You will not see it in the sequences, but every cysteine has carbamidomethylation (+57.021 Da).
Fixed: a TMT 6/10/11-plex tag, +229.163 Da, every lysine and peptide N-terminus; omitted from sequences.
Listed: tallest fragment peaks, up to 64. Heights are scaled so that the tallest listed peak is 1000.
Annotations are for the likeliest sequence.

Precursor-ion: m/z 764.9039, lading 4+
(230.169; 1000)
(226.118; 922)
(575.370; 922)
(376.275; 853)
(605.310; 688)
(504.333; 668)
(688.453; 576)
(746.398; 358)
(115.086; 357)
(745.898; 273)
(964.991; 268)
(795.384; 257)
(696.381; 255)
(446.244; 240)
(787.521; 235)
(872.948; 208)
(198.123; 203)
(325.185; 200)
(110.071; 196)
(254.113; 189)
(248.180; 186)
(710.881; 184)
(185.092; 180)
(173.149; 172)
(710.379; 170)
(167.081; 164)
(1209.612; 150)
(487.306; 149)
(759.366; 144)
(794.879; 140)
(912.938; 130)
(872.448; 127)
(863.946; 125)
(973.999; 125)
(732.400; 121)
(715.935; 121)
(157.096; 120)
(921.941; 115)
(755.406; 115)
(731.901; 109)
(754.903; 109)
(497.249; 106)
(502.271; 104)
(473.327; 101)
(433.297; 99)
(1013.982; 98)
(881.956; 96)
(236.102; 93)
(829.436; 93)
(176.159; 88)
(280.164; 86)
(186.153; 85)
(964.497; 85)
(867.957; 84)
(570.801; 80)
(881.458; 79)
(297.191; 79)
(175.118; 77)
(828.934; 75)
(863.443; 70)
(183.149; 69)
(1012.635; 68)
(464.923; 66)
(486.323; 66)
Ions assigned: 376.275 = y1; 504.333 = y2; 575.370 = y3; 688.453 = y4; 787.521 = y5; 1012.635 = y7; 446.244 = b2; 502.271 = b7 2+; 570.801 = b8 2+; 759.366 = b11 2+; 794.879 = b12 2+; 486.323 = y2-H2O; 487.306 = y2-NH3; 1209.612 = b9-H3PO4; 605.310 = b9-H3PO4 2+; 710.379 = b11-H3PO4 2+; 745.898 = b12-H3PO4 2+; 881.458 = b15-H3PO4 2+; 157.096 = int PS-CO; 167.081 = int PS-H2O; 185.092 = int PS; 198.123 = int PQ-CO; 226.118 = int PQ; 325.185 = int PQV; 110.071 = H immonium; 230.169 = cleaved tag; 710.881 = b11-H3PO4 2+ M+1; 746.398 = b12-H3PO4 2+ M+1; 795.384 = b12 2+ M+1; 881.956 = b15-H3PO4 2+ M+1
Interpretation: TDSQSVRHS(+79.97)PIAPSSPSPQVLAQK selected as M+1 (confidence 95%)
Theoretical neutral mass: 3054.5905 Da | Matched intensity: 69% | Bond coverage: 11 of 23 | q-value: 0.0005 | From protein: Inner centromere protein (INCENP, Q9NQS7) | Precursor neutral mass: 3055.586 Da (M+1 peak) | Order not shown by the fragments: T1-D2, S3-R7, S9-I11, P13-S17, P18-Q19

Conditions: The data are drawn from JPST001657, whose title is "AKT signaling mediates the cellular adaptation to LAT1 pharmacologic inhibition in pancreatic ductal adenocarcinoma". Taxon: Homo sapiens. The peptides result from digestion with trypsin. Tandem mass spectra were obtained on Q Exactive.